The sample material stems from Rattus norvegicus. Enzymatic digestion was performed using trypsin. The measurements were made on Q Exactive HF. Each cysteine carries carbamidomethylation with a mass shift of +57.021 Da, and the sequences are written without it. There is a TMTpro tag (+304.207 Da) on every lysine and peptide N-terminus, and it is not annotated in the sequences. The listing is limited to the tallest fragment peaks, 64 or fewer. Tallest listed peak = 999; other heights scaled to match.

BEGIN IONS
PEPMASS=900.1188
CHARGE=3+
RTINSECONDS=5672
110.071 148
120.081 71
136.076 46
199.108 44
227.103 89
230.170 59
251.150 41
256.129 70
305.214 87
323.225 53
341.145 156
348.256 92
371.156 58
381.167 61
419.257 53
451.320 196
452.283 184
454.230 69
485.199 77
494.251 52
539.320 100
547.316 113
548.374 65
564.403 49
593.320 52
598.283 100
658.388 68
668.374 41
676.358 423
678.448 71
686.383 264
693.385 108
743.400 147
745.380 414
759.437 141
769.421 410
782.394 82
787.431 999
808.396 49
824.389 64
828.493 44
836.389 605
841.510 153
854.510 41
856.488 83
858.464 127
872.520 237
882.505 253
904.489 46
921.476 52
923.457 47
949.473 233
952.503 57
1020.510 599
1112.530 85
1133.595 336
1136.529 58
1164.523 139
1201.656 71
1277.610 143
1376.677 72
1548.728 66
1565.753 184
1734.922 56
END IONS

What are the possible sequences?
NQECIALPENICGIGWHLVGN
ID confidence: 99%

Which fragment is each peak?
782.394 -> y7 | 952.503 -> y9 +GI | 1112.530 -> y10 +C | 1565.753 -> y14 | 419.257 -> b1 +N | 547.316 -> b2 +Q | 676.358 -> b3 +E | 836.389 -> b4 +C | 949.473 -> b5 +I | 1020.510 -> b6 +A | 1133.595 -> b7 +L | 1548.728 -> y14-17 | 808.396 -> a4 | 921.476 -> a5 | 341.145 -> int. PEN | 381.167 -> int. GWH | 454.230 -> int. LPEN | 494.251 -> int. IGWH | 110.071 -> imm H | 305.214 -> cleaved tag